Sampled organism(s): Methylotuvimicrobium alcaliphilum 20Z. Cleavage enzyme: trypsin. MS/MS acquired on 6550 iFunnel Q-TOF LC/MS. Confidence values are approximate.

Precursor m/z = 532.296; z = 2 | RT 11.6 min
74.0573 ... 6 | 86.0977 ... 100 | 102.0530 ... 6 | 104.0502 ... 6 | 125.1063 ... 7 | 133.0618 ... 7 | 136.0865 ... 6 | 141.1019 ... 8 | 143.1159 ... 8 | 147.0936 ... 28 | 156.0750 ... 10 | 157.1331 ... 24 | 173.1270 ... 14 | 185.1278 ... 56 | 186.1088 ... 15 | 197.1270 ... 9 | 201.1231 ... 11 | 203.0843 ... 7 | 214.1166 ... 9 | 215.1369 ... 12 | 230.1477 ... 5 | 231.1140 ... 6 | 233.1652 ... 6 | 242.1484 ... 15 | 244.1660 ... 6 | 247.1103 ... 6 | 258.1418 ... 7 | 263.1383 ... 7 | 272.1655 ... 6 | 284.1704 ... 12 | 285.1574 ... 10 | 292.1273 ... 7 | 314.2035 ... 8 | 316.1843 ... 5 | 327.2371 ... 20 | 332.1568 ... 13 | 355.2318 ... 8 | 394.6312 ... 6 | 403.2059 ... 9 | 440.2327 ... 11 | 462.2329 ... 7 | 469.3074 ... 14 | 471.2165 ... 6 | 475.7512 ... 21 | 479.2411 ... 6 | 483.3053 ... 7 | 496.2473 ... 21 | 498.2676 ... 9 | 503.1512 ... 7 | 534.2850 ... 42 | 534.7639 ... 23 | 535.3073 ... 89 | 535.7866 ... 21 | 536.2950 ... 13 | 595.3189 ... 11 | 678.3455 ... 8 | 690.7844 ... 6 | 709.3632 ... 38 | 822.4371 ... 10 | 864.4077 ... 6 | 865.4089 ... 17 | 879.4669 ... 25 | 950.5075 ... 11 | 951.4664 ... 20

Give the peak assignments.
86.0977: imm L/I, 157.1331: a2, 185.1278: b2, 242.1484: b3, 284.1704: y2, 327.2371: a4, 355.2318: b4, 403.2059: y7-17(2+), 440.2327: y8(2+), 475.7512: y9(2+), 496.2473: y4, 595.3189: y5, 709.3632: y6, 822.4371: y7, 879.4669: y8, 950.5075: y9

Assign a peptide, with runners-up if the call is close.
IAGINVPDHK [99%]

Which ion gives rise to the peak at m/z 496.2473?
At m/z 496.2473: y4, corresponding to the last 4 residues (PDHK), charge 1+.

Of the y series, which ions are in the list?
y2, y4, y5, y6, y7, y8 and y9.

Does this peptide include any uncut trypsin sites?
Zero.